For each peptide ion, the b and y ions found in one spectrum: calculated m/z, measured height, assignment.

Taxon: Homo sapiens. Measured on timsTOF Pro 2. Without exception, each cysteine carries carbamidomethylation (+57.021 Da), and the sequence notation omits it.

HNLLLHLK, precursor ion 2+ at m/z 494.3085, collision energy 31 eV
mz[252.109]=69 "b2"
mz[260.197]=47 "y2"
mz[365.193]=61 "b3"
mz[397.256]=57 "y3"
mz[478.277]=64 "b4"
mz[510.340]=31 "y4"
mz[591.361]=42 "b5"
mz[623.424]=54 "y5"
mz[728.420]=52 "b6"
mz[736.508]=37 "y6"
mz[841.504]=45 "b7"
mz[850.551]=100 "y7"

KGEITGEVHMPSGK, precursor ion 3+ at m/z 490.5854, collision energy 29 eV
mz[388.219]=80 "y4"
mz[519.260]=59 "y5"
mz[578.295]=88 "y11²⁺"
mz[656.318]=100 "y6"
mz[671.327]=82 "y13²⁺"
mz[715.362]=42 "b7"
mz[814.430]=55 "b8"
mz[941.451]=64 "y9"
mz[1042.499]=82 "y10"
mz[1082.530]=40 "b10"

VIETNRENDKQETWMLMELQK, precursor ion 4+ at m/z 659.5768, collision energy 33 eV
mz[275.171]=51 "y2"
mz[381.215]=22 "y6²⁺"
mz[388.255]=32 "y3"
mz[517.298]=22 "y4"
mz[648.339]=57 "y5"
mz[713.394]=15 "b6"
mz[728.855]=68 "b12²⁺"
mz[761.423]=100 "y6"
mz[779.379]=16 "b13²⁺"
mz[840.410]=55 "y13²⁺"
mz[842.437]=14 "b7"
mz[872.418]=66 "b14²⁺"
mz[892.463]=23 "y7"
mz[937.939]=47 "b15²⁺"
mz[961.953]=27 "y15²⁺"
mz[1078.542]=24 "y8"
mz[1179.590]=26 "y9"
mz[1436.691]=18 "y11"
mz[1564.786]=21 "y12"

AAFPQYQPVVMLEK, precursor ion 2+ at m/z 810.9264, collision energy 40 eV
mz[276.155]=75 "y2"
mz[387.203]=17 "b4"
mz[389.239]=74 "y3"
mz[515.261]=39 "b5"
mz[520.280]=88 "y4"
mz[619.348]=87 "y5"
mz[678.325]=94 "b6"
mz[806.383]=48 "b7"
mz[815.470]=100 "y7"
mz[903.436]=36 "b8"
mz[943.528]=52 "y8"
mz[1002.504]=91 "b9"
mz[1101.573]=77 "b10"
mz[1106.591]=74 "y9"
mz[1234.650]=34 "y10"
mz[1331.703]=68 "y11"
mz[1345.697]=27 "b12"

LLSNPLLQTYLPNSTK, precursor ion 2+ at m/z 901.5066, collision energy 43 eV
mz[227.175]=40 "b2"
mz[314.207]=48 "b3"
mz[428.250]=35 "b4"
mz[449.235]=59 "y4"
mz[525.303]=21 "b5"
mz[546.288]=100 "y5"
mz[638.387]=30 "b6"
mz[659.372]=52 "y6"
mz[751.471]=52 "b7"
mz[822.436]=62 "y7"
mz[879.530]=44 "b8"
mz[923.483]=31 "y8"
mz[980.578]=24 "b9"
mz[1051.542]=63 "y9"
mz[1143.641]=18 "b10"
mz[1164.626]=43 "y10"
mz[1256.725]=37 "b11"
mz[1277.710]=17 "y11"
mz[1374.763]=45 "y12"
mz[1488.806]=12 "y13"

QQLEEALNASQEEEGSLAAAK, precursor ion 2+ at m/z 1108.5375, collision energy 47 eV
mz[257.124]=62 "b2"
mz[289.187]=81 "y3"
mz[360.224]=16 "y4"
mz[370.208]=95 "b3"
mz[473.308]=100 "y5"
mz[499.251]=81 "b4"
mz[617.362]=81 "y7"
mz[699.331]=62 "b6"
mz[746.404]=92 "y8"
mz[812.415]=60 "b7"
mz[875.447]=18 "y9"
mz[926.458]=70 "b8"
mz[997.495]=65 "b9"
mz[1004.490]=26 "y10"
mz[1132.548]=77 "y11"
mz[1219.580]=40 "y12"
mz[1290.617]=48 "y13"
mz[1404.660]=21 "y14"
mz[1517.744]=24 "y15"
mz[1656.735]=61 "b15"

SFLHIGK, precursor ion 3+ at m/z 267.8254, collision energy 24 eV
mz[204.134]=50 "y2"
mz[235.108]=7 "b2"
mz[317.218]=80 "y3"
mz[328.182]=100 "b6²⁺"
mz[454.277]=84 "y4"
mz[567.361]=46 "y5"

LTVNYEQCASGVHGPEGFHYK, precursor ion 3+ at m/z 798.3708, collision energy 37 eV
mz[428.250]=30 "b4"
mz[447.235]=46 "y3"
mz[591.314]=46 "b5"
mz[657.815]=33 "y12²⁺"
mz[693.333]=45 "y13²⁺"
mz[720.356]=42 "b6"
mz[773.349]=5 "y14²⁺"
mz[780.367]=11 "y6"
mz[837.378]=68 "y15²⁺"
mz[848.415]=28 "b7"
mz[901.899]=59 "y16²⁺"
mz[934.442]=100 "y8"
mz[983.431]=41 "y17²⁺"
mz[1040.453]=42 "y18²⁺"
mz[1042.468]=54 "b19²⁺"
mz[1071.501]=39 "y9"
mz[1089.987]=48 "y19²⁺"
mz[1140.511]=67 "y20²⁺"
mz[1227.591]=33 "y11"